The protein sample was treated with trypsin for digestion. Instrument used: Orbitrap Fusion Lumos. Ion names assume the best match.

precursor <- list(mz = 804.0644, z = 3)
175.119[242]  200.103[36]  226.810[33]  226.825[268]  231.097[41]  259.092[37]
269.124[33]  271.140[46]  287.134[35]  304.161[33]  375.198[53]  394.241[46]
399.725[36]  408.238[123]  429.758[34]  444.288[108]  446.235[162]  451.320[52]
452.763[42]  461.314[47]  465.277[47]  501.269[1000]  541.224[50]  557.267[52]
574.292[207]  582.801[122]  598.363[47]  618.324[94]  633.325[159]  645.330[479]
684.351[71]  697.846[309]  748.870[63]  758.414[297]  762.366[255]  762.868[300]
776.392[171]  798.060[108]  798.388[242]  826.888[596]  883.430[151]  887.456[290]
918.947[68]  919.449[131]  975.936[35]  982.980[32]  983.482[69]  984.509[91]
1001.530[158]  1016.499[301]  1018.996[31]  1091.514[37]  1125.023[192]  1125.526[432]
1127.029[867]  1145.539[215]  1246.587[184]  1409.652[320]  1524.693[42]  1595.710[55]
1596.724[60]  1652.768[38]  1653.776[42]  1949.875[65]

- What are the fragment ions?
  175.119: y1 +R, 304.161: y2 +E, 375.198: y3 +A, 446.235: y4 +A, 574.292: y5 +Q, 645.330: y6 +A, 758.414: y7 +I, 887.456: y8 +E, 1016.499: y9 +E, 1145.539: y10 +E, 1246.587: y11 +T, 1409.652: y12 +Y, 1595.710: y14 +AD, 1949.875: y18, 461.314: b1 +(tmtpro)-R, 408.238: b5++, 1001.530: b7 +AD, 501.269: b7++, 582.801: b8++ +Y, 633.325: b9++ +T, 697.846: b10++ +E, 762.366: b11++ +E, 1652.768: b12 +E, 826.888: b12++, 883.430: b13++ +I, 918.947: b14++ +A, 982.980: b15++ +Q, 287.134: y2-NH3, 557.267: y5-NH3, 598.363: b3-NH3, 399.725: b5-NH3++, 984.509: b7-NH3, 798.060: prec-H2O+++, 798.388: prec-NH3+++, 200.103: int(AQ), 231.097: int(TE), 259.092: int(EE), 271.140: int(AQA), 541.224: int(PGAEAD), 762.868: b11++ M+1, 919.449: b14++ M+1, 983.482: b15++ M+1, 1596.724: y14 M+1, 1653.776: b12 M+1

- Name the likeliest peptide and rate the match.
  * (tmtpro)-RPGAEADYTEEEIAQAAER | 99%